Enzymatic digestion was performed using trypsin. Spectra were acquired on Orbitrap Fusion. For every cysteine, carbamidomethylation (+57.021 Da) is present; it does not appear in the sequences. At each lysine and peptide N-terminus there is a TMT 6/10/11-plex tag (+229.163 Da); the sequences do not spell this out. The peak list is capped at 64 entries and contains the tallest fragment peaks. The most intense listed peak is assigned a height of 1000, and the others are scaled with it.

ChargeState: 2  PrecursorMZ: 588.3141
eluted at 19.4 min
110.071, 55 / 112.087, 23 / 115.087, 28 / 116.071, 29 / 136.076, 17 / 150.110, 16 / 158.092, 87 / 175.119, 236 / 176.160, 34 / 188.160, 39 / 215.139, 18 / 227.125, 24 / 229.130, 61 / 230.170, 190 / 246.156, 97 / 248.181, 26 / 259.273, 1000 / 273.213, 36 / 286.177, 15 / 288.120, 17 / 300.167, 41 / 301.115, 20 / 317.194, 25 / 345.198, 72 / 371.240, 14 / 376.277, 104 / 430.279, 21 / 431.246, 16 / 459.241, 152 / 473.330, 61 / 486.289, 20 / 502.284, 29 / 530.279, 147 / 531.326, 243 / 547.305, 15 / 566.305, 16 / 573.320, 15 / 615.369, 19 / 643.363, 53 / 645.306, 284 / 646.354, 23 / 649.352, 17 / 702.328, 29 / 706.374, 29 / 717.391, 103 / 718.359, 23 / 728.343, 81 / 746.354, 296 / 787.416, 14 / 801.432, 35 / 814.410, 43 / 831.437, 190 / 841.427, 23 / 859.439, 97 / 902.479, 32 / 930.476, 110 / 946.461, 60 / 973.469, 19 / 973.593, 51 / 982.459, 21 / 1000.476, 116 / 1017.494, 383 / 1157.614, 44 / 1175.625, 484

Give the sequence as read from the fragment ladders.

Given a precursor m/z of 588.3141 and a charge of 2+, the neutral mass equals 1174.614 Da.

Starting from water plus a proton (19.018), the y series reads from the C-terminus:
y1 175.119: +156.101 = R
y2 246.156: +71.037 = A
y3 317.194: +71.038 = A
y4 430.279: +113.085 = L/I
y5 531.326: +101.047 = T
y6 646.354: +115.028 = D
y7 717.391: +71.037 = A
y8 831.437: +114.046 = N
Spacing between the final y ion and MH+: 344.18 = D with the terminal +229.16

Reading from the N-terminal end, the b series starts at a proton (1.007):
b1 345.198: +344.191 = D with the terminal +229.16
b2 459.241: +114.043 = N
b3 530.279: +71.038 = A
b4 645.306: +115.027 = D
b5 746.354: +101.048 = T
b6 859.439: +113.085 = L/I
b7 930.476: +71.037 = A
Whole peptide (MH+, less water) minus the last b ion: 227.13 = a gap consistent with A + R, or L/I + N, or Q + V

The assignment is DNADTLAAR, and calculation gives its mass as 1174.615 Da. The steps do not tell L from I, so the letters chosen there are not shown by the ladders.

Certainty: 0.99
Annotated peaks: 112.087 is imm R-NH3, 158.092 is y1-NH3, 175.119 is y1, 215.139 is internal TL, 229.130 is y2-NH3, 230.170 is tag ion, 246.156 is y2, 286.177 is internal TLA, 288.120 is internal ADT, 300.167 is y3-NH3, 301.115 is internal NAD, 317.194 is y3, 345.198 is b1, 430.279 is y4, 431.246 is a2, 459.241 is b2, 502.284 is a3, 530.279 is b3, 531.326 is y5, 645.306 is b4, 646.354 is y6, 717.391 is y7, 718.359 is a5, 728.343 is b5-H2O, 746.354 is b5, 814.410 is y8-NH3, 831.437 is y8, 841.427 is b6-H2O, 859.439 is b6, 902.479 is a7, 930.476 is b7, 1175.625 is prec